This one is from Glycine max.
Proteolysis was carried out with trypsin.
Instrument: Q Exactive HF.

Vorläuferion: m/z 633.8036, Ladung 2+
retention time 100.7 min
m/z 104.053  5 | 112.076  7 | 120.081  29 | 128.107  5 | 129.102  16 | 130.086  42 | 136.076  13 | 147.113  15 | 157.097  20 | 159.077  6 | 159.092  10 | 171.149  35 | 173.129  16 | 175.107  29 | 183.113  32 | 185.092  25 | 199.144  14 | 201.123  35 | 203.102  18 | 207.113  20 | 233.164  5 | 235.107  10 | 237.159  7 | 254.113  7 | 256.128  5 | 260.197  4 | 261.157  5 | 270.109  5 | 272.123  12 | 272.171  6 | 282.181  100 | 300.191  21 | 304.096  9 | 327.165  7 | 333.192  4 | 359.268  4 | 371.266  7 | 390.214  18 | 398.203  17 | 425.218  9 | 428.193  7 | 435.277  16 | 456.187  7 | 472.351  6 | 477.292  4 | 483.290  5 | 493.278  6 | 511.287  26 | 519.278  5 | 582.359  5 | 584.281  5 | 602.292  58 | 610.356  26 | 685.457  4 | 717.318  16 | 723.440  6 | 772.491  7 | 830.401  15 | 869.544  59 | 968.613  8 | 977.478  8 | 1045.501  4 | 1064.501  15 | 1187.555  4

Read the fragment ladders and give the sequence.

Precursor (2+) at m/z 633.8036: neutral mass 1265.593 Da.

Reading from the C-terminal end, the y series starts at water plus a proton (19.018):
y1 147.113: +128.095 = K
y2 333.192: +186.079 = W
y3 390.214: +57.022 = G
y5 602.292: +212.078 = a gap consistent with D + P
y6 717.318: +115.026 = D
y7 830.401: +113.083 = L/I
y8 977.478: +147.077 = F
y9 1064.501: +87.023 = S
Last y ion to MH+: 202.10 = tentatively T + T

Result: (202.10 Da)SFLD(212.078 Da)GWK, incomplete where a mass is shown. Mass does not tell L from I, so L stands for either.

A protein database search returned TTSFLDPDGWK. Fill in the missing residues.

TT weighs 202.095, for the gap of 202.10.
PD weighs 212.080, for the gap of 212.078.
Peptide mass: 1265.593 Da (calculated).

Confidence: secure
Identified fragments: 147.113 = y1; 333.192 = y2; 390.214 = y3; 602.292 = y5; 717.318 = y6; 830.401 = y7; 977.478 = y8; 1064.501 = y9; 203.102 = b2; 129.102 = y1-H2O; 130.086 = y1-NH3; 584.281 = y5-H2O; 185.092 = b2-H2O; 272.123 = b3-H2O; 175.107 = a2; 270.109 = int PDG; 456.187 = int PDGW; 120.081 = imm F; 159.092 = imm W
Likely co-fragmented peptide: VTVVPSAAALVIK/2 at m/z 634.40, with 201.123 = b2; 260.197 = y2; 300.191 = b3; 359.268 = y3; 472.351 = y4; 685.457 = y7; 772.491 = y8; 869.544 = y9; 968.613 = y10